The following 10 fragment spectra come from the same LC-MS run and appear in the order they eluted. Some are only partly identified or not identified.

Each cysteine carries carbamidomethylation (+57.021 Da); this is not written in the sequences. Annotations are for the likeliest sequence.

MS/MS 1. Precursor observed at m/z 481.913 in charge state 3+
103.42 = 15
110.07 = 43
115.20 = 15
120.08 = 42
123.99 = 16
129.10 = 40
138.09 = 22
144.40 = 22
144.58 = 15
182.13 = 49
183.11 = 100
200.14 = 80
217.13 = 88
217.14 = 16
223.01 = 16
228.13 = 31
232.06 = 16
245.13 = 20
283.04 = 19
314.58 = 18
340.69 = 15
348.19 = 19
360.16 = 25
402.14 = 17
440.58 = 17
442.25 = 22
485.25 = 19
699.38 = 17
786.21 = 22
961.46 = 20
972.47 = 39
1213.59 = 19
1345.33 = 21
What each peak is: {"y3 +SNK": 348.19, "y4 +H": 485.25, "y6 +TL": 699.38, "y9 +DAS": 972.47, "b2 +QV": 228.13, "y1-H2O": 129.10, "a2": 200.14, "int(PFD)": 360.16, "imm(H)": 110.07, "imm(F)": 120.08}
Possible peptides:
- QVPFDASTLHSNK [90%]
PTMs: none
Calculated monoisotopic mass: 1442.7154 Da
Cleavages seen: 5 of 12
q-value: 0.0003
Protein: Scinderin like b (scinlb, A0A671XT38)
Neutral mass: 1442.717 Da

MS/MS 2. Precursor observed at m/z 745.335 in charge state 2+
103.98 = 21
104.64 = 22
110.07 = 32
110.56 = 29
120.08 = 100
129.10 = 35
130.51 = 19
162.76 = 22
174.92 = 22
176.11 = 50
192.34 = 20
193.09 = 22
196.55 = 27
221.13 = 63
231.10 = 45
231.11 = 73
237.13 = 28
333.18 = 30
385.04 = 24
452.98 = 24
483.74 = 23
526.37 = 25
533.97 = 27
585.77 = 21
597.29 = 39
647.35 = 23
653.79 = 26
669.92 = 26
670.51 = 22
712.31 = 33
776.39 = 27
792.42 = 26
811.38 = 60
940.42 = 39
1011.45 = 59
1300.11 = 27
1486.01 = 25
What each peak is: {"y3 +ADK": 333.18, "y5 +YT": 597.29, "y6 +D": 712.31, "y7 +V": 811.38, "y8 +E": 940.42, "y9 +A": 1011.45, "y1-H2O": 129.10, "b2-H2O": 231.11, "a2": 221.13, "int(TE)": 231.10, "imm(F)": 120.08}
Possible peptides:
- FTTEAEVDYTADK [99%]
PTMs: none
Calculated monoisotopic mass: 1488.6620 Da
Cleavages seen: 6 of 12
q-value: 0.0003
Protein: Cysteine desulfurase (NFS1, A0A671Y3N0)
Neutral mass: 1488.655 Da

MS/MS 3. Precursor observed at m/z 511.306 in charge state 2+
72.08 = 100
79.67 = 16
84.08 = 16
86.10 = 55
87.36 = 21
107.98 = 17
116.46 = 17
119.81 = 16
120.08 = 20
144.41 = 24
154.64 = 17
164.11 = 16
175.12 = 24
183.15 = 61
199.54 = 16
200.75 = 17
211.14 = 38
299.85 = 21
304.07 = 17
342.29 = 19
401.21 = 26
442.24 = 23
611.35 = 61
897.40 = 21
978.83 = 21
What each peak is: {"y1 +R": 175.12, "y3 +PE": 401.21, "y5 +PL": 611.35, "imm(V)": 72.08, "imm(L/I)": 86.10}
Possible peptides:
- VTPIPLPER [90%]
PTMs: none
Calculated monoisotopic mass: 1020.5968 Da
Cleavages seen: 3 of 8
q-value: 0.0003
Protein: Haptoglobin (hp, A0A1Z1ED51)
Neutral mass: 1020.597 Da

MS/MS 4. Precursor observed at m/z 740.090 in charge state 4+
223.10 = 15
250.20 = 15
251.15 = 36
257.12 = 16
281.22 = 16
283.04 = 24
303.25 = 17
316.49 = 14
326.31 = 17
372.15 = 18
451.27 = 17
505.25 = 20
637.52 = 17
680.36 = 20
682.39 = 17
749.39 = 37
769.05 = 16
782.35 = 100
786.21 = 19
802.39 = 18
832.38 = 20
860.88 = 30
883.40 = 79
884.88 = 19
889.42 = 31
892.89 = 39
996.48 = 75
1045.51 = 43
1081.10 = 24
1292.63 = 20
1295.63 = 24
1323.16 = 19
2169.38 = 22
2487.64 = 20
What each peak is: {"y4": 505.25, "y7 +PAE": 802.39, "y8 +S": 889.42, "y10 +GV": 1045.51, "y17++": 892.89, "b8": 682.39, "y17-CH4SO++": 860.88}
Possible peptides:
- TGGKPVAASMCIGPEGDM[Oxidation]HGVSPAECAVR [40%]
- TGGKPVAASM[Oxidation]CIGPEGDMHGVSPAECAVR [15%]
Too few site-determining ions to place the modification firmly.
Neutral mass: 2956.331 Da

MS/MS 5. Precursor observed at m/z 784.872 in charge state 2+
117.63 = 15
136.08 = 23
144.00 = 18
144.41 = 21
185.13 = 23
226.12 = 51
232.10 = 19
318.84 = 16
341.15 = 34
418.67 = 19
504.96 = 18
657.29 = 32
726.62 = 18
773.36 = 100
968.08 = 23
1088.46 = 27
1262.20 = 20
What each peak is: {"y6": 773.36, "y9 +DAE": 1088.46, "y11++ +PQ": 657.29, "b2 +LA": 185.13, "int(PQD)": 341.15}
Possible peptides:
- LAAPQDAEPWEGER [90%]
PTMs: none
Calculated monoisotopic mass: 1567.7267 Da
Cleavages seen: 4 of 13
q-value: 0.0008
Protein: Carboxylic ester hydrolase (ces3, A0A671XU38)
Neutral mass: 1567.729 Da

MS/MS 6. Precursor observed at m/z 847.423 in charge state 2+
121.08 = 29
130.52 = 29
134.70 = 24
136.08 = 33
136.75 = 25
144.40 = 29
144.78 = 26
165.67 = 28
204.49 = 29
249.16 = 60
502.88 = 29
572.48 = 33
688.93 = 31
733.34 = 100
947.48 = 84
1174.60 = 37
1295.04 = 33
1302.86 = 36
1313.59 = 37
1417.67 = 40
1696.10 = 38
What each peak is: {"y7": 733.34, "y9 +TI": 947.48, "y11 +NL": 1174.60, "y13 +NE": 1417.67, "a2": 249.16, "imm(Y)": 136.08}
Possible peptides:
- YINENLTIGTDDLGR [90%]
PTMs: none
Calculated monoisotopic mass: 1692.8319 Da
Cleavages seen: 4 of 14
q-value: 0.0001
Protein: T-complex protein 1 subunit alpha (TCP1, A0A671UZ95)
Neutral mass: 1692.831 Da

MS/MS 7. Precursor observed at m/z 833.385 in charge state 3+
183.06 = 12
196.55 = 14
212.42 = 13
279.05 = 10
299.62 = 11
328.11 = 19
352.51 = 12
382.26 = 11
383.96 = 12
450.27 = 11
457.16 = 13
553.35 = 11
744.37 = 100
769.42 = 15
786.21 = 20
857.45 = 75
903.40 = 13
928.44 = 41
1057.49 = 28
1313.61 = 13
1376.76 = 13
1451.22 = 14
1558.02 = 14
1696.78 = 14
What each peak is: {"y7": 928.44, "y8 +E": 1057.49, "b6": 744.37, "b7 +I": 857.45, "b11": 1313.61, "int(PDD)": 328.11, "int(PDDE)": 457.16}
Possible peptides:
- RFPVEDIPDDEQECANWLHK [90%]
PTMs: only the fixed ones
Calculated monoisotopic mass: 2497.1332 Da
Cleavages seen: 5 of 19
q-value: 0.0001
Protein: 1-acylglycerol-3-phosphate O-acyltransferase 3 (AGPAT3, A0A671XDA4)
Neutral mass: 2497.133 Da

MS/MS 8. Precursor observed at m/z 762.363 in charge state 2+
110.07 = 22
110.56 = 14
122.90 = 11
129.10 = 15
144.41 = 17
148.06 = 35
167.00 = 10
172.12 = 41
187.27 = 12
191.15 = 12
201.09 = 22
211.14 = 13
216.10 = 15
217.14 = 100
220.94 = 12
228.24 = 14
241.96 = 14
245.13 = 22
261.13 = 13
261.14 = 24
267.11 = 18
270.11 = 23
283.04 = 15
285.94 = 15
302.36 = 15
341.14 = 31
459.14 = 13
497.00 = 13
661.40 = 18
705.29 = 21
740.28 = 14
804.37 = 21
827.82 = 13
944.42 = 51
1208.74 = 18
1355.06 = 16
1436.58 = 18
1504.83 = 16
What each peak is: {"y1 +E": 148.06, "y2 +L": 261.14, "b2 +ML": 245.13, "a2": 217.14, "imm(H)": 110.07}
Possible peptides:
- MLGAYFHEVSQLE [90%]
PTMs: none
Calculated monoisotopic mass: 1522.7126 Da
Cleavages seen: 3 of 12
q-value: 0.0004
Protein: Cytosolic non-specific dipeptidase (CNDP2, A0A671W6L7)
Neutral mass: 1522.711 Da

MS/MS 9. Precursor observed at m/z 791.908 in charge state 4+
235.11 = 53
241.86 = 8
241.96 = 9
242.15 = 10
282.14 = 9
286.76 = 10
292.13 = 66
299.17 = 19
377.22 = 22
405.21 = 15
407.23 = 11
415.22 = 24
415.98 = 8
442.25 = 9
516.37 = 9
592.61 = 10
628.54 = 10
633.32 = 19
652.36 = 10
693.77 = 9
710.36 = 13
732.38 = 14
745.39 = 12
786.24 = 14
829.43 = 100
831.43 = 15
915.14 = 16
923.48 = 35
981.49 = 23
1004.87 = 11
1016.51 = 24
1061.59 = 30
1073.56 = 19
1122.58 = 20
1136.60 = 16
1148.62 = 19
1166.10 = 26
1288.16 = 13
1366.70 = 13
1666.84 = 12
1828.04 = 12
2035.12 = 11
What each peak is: {"y5": 633.32, "y6 +V": 732.38, "y7 +P": 829.43, "y7++": 415.22, "y10 +LGH": 1136.60, "y16++": 923.48, "y18++ +AD": 1016.51, "y20++ +VL": 1122.58, "y21++ +S": 1166.10, "y23++ +LM": 1288.16, "b2 +YA": 235.11, "b3 +G": 292.13, "b4 +L": 405.21, "a4": 377.22, "int(LQ)": 242.15, "int(GLQ)": 299.17}
Possible peptides:
- YAGLQGLMSVLADIRPNNDLGHPVCANLR [90%]
PTMs: only the fixed ones
Calculated monoisotopic mass: 3163.6019 Da
Cleavages seen: 12 of 28
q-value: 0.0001
Protein: Glycogen debranching enzyme (AGL, A0A671UFB2)
Neutral mass: 3163.603 Da

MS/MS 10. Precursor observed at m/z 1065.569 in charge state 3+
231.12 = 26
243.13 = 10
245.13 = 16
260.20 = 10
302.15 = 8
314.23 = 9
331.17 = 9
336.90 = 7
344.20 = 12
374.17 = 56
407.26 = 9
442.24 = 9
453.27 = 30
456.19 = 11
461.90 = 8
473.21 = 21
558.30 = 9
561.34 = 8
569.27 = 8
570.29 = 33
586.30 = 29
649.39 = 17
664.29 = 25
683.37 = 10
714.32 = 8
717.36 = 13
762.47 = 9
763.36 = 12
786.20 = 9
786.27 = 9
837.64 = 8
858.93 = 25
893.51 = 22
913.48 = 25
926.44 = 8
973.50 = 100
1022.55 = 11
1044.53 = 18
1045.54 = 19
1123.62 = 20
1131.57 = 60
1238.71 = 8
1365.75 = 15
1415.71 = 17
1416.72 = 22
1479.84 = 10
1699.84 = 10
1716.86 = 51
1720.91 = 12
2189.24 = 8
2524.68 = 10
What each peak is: {"y2 +LK": 260.20, "y5 +CDE": 664.29, "y6 +V": 763.36, "y8 +PL": 973.50, "y9 +A": 1044.53, "y10 +S": 1131.57, "y13 +GNL": 1415.71, "y16 +PGF": 1716.86, "y16++": 858.93, "b2 +MV": 231.12, "b3 +L": 344.20, "b6 +PFE": 717.36, "b8 +PV": 913.48, "b10 +PI": 1123.62, "b12 +IE": 1365.75, "y16-NH3": 1699.84, "int(IE)": 243.13, "int(PF)": 245.13, "int(PGF)": 302.15, "int(PFE)": 374.17, "int(PVPI)": 407.26, "int(PIIE)": 453.27, "int(PGFGN)": 473.21, "int(PFEPV)": 570.29, "int(PGFGNL)": 586.30, "int(PVPIIE)": 649.39, "y9 iso1": 1045.54, "y13 iso1": 1416.72}
Possible peptides:
- MVLPFEPVPIIEIPGFGNLSAPLVCDELK [99%]
PTMs: only the fixed ones
Calculated monoisotopic mass: 3193.6807 Da
Cleavages seen: 14 of 28
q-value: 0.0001
Protein: Leucine--tRNA ligase, cytoplasmic (LARS1, A0A671UWT6)
Neutral mass: 3193.685 Da

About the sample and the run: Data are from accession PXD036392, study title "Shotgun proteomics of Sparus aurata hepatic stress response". Organism of origin: Sparus aurata. Experimental condition: material: liver; trial: net handling; time: 45 days. The digest was prepared with trypsin. MS/MS acquired on Q Exactive.